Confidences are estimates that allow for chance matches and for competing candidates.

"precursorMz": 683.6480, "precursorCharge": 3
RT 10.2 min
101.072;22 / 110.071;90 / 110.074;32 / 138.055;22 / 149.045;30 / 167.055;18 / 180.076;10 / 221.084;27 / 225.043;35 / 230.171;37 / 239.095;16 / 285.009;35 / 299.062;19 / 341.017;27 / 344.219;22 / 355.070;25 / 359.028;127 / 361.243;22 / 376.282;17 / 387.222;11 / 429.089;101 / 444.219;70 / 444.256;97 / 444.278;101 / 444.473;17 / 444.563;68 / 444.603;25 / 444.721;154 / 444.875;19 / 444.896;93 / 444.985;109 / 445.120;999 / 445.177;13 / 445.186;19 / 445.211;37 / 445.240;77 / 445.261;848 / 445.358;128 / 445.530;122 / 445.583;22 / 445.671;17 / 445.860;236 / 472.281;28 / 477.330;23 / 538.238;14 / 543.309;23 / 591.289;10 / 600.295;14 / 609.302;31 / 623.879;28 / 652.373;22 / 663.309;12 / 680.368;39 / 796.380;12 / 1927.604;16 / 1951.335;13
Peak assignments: b4 (543.309), b5 +H (680.368), b10²⁺ (609.302), b10-H2O²⁺ (600.295), a3 (444.278), a5 (652.373), imm(Q) (101.072), imm(H) (110.071), intact tag (230.171)
Likeliest peptide: (+229.16)-GGQAHHGTQNPSQDQGNS 85% or anything else 15%
Mods: a TMT 6/10/11-plex tag on the N-terminus | Precursor error: -1.8 ppm | Bonds covered: 3 of 17 | Protein match: Semenogelin-2 (SEMG2, Q02383) | Protein positions: 132-149 | Organism: Homo sapiens | Measured neutral mass: 2047.922 Da | Cleavage: one end was not made by the enzyme | Residues the ladder does not order: G1-A4, H6-N10, P11-S18

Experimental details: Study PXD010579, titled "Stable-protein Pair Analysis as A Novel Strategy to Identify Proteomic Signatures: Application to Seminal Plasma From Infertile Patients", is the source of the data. This one is from Homo sapiens. Sample conditions: material: seminal plasma. Protein cleavage by trypsin. Instrument = LTQ Orbitrap Velos; fragmentation = HCD.